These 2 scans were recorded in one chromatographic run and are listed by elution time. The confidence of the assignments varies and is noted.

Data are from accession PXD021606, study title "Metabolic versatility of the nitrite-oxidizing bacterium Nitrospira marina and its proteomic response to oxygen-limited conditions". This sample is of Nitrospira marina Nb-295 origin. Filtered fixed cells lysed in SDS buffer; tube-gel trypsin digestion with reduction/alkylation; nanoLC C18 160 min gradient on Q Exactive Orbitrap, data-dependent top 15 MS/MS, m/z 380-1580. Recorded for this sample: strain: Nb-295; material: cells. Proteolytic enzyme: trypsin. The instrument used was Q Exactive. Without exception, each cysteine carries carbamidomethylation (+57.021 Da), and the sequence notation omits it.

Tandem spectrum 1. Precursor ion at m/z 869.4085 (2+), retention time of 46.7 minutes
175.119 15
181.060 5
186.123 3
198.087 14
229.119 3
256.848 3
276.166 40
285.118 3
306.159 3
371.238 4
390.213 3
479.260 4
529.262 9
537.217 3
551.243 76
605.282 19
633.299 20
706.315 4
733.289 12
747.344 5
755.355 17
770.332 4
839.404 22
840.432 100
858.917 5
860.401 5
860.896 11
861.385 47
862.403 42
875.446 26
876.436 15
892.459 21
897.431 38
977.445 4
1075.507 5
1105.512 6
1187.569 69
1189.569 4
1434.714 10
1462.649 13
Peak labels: 175.119 y(1)+, 276.166 y(2)+, 633.299 y(5)+, 1187.569 y(11)+, 755.355 y(14)++, 229.119 b(2)+, 551.243 b(5)+, 1105.512 b(11)+, 1462.649 b(14)+, 860.401 precursor-H2O++, 860.896 precursor-NH3++
What it could be:
  VEGKDPLTGGEPMETR with a sodium ion in place of a proton (+21.982 Da) (unlocalised) 0.40

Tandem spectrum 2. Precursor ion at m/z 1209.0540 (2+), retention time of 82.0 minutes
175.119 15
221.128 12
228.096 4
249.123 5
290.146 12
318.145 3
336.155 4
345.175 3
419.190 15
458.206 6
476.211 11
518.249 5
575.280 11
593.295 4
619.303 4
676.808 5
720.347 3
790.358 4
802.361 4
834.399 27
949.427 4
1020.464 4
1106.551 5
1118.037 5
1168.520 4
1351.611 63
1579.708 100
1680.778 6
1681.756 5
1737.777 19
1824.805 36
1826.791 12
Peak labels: 175.119 y(1)+, 290.146 y(2)+, 419.190 y(3)+, 619.303 y(5)+, 720.347 y(6)+, 1824.805 y(17)+, 249.123 b(2)+, 336.155 b(3)+, 593.295 b(6)+, 790.358 y(7)-NH3+, 318.145 b(3)-H2O+, 476.211 b(5)-H2O+, 575.280 b(6)-H2O+, 221.128 a(2)+, 345.175 int. STGV
What it could be:
  TFSTGVNGTPMPSFADSTSIEDR 0.90
Formula: C102H157N27O39S | Theoretical neutral mass: 2416.0853 Da | Intensity explained: 34% | Stretches of unproven order: T1-F2, T4-V6, N7-S17, S19-I20